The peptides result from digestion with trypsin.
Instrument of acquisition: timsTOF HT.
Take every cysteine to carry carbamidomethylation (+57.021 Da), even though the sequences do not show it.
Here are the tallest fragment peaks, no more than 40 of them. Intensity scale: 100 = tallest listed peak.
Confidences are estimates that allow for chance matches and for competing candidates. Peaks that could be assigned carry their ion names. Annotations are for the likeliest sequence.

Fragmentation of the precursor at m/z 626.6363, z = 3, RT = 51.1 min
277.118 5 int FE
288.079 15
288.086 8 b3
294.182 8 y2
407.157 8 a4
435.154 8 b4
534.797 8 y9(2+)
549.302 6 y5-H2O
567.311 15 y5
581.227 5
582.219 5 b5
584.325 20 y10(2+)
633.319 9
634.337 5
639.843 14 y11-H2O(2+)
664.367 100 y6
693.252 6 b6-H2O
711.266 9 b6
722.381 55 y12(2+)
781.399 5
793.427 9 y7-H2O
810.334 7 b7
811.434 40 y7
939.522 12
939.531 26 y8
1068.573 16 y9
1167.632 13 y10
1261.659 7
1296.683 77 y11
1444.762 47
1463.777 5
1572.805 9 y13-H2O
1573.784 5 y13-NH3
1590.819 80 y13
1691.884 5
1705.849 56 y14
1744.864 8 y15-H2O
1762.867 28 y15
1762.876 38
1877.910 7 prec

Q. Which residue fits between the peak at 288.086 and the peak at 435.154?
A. The spacing of 147.068 matches phenylalanine (F), whose residue mass is 147.068.

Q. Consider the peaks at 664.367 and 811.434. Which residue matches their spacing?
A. gap=147.067; residue=phenylalanine (F); residue mass=147.068

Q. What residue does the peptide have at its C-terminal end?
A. That is lysine (K).

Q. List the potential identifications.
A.
1. N(deam)GDFFEVEKFPTATFK [highly likely]

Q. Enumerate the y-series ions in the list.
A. y2, y5, y6, y7, y8, y9, y10, y11, y12, y13, y14 and y15.